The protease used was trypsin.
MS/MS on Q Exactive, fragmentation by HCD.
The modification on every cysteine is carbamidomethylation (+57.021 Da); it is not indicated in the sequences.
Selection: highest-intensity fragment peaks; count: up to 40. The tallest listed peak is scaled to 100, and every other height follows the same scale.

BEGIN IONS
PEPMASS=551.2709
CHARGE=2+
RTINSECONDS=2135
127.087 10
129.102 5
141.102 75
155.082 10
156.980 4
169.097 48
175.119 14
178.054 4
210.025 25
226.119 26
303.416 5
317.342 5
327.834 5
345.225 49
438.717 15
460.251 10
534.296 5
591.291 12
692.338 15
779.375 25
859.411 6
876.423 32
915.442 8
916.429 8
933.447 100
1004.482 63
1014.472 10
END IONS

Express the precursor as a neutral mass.
In daltons, 1100.527, from (m/z − 1.00728) × 2.

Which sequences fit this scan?
PAGPSTMDGLR (prob. 0.99)

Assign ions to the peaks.
  175.119 y1 +R
  345.225 y3 +GL
  460.251 y4 +D
  591.291 y5 +M
  692.338 y6 +T
  779.375 y7 +S
  876.423 y8 +P
  438.717 y8^2
  933.447 y9 +G
  1004.482 y10 +A
  169.097 b2 +PA
  226.119 b3 +G
  915.442 y9-18
  916.429 y9-17
  141.102 a2
  127.087 GP-28 internal
  155.082 GP internal

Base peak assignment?
Identity of m/z 933.447: y9 - the last 9 residues (GPSTMDGLR), charge 1+.

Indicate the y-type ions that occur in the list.
y1, y3, y4, y5, y6, y7, y8, y9 and y10.